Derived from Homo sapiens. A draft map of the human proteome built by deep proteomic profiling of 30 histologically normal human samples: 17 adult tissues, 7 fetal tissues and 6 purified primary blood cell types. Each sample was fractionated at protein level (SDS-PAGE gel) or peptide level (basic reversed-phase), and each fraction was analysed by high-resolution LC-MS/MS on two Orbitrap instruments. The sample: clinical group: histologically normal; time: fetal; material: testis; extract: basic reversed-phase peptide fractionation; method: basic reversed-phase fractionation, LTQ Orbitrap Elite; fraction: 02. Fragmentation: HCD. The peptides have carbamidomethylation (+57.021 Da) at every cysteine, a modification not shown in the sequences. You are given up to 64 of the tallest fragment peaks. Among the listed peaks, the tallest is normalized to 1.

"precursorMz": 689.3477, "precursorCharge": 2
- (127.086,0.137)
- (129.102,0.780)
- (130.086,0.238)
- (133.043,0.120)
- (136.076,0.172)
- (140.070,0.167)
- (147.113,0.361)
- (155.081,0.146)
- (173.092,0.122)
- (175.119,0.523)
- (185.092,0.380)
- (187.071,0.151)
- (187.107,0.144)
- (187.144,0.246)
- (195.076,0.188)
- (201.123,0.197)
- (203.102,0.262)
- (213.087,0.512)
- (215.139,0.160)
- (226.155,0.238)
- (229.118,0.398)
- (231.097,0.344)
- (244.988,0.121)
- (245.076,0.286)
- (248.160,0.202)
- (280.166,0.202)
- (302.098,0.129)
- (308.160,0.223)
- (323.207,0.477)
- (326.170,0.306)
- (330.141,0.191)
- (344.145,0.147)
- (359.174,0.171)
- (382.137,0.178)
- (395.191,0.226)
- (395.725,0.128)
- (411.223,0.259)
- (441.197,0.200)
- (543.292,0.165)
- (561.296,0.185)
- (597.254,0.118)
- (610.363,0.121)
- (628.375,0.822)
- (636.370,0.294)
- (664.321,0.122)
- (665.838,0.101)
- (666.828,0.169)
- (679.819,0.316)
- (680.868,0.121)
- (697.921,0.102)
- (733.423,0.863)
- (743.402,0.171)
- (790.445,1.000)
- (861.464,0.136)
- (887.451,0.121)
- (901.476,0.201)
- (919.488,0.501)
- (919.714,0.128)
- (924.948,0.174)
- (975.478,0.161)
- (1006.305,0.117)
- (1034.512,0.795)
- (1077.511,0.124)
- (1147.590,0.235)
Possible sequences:
  ETLDEGPPKYTK: 0.99
Theoretical neutral mass: 1376.6824 Da; Error: -1.1 ppm; Bonds covered: 9 of 11; Source protein: Peptidyl-prolyl cis-trans isomerase FKBP3 (FKBP3, Q00688); Organism: Homo sapiens; Neutral mass: 1376.681 Da
Fragment ions: 127.086 [internal GP-CO], 129.102 [y(1)-H2O], 130.086 [y(1)-NH3], 136.076 [Imm-Y], 147.113 [y(1)], 155.081 [internal GP], 187.071 [internal EG], 187.144 [internal TL-CO], 201.123 [internal LD-CO], 203.102 [a(2)], 213.087 [b(2)-H2O], 215.139 [internal TL], 226.155 [internal PK], 229.118 [internal LD], 231.097 [b(2)], 245.076 [internal DE], 248.160 [y(2)], 302.098 [internal DEG], 323.207 [internal PPK], 326.170 [b(3)-H2O], 395.725 [y(7)^2+], 411.223 [y(3)], 441.197 [b(4)-H2O], 636.370 [y(5)], 733.423 [y(6)], 790.445 [y(7)], 901.476 [y(8)-H2O], 919.488 [y(8)], 1034.512 [y(9)], 1147.590 [y(10)]